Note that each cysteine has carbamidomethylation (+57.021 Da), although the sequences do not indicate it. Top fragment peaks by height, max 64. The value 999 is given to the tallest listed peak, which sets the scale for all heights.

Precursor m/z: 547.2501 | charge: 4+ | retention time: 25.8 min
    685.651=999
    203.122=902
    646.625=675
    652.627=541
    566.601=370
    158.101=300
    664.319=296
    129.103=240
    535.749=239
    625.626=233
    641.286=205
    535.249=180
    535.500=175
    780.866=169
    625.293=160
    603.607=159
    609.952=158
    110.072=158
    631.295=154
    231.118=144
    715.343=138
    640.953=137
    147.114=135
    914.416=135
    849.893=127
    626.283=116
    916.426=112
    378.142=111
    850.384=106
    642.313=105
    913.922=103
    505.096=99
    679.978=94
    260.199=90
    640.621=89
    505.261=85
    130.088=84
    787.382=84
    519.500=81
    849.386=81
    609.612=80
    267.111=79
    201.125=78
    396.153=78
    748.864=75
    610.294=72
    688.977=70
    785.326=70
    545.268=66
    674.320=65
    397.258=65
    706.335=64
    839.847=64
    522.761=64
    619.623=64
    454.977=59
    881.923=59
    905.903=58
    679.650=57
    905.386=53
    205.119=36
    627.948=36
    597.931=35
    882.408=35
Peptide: MVEEHMEQQKENM(ox)EHLK - near certain, 99%
Monoisotopic mass: 2184.9602 Da; Precursor error: +5.1 ppm; Share of listed intensity explained: 55%; Protein match: Structural maintenance of chromosomes protein 6 (SMC6, Q96SB8); Protein positions: 754-770; Species: Homo sapiens; Measured neutral mass: 2184.971 Da
Marked peaks:
685.65  y16+++
203.12  a2
652.63  y15+++
566.60  y13+++
129.10  y1-H2O
780.87  y12++
609.95  y14+++ M+1
110.07  immonium H
231.12  b2
715.34  y11++
147.11  y1
914.42  y14++ M+1
849.89  y13++ M+1
916.43  y7
378.14  int(EEH-H2O)
642.31  y10-NH3++
913.92  y14++
260.20  y2
130.09  y1-NH3
787.38  y6
849.39  y13++
609.61  y14+++
267.11  int(EH)
396.15  int(EEH)
748.86  y12-CH4SO++
397.26  y3
706.34  y11-H2O++
522.76  y8++
881.92  y14-CH4SO++

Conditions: The sample was sourced from Homo sapiens. The peptides result from digestion with trypsin. Precursors were fragmented using HCD.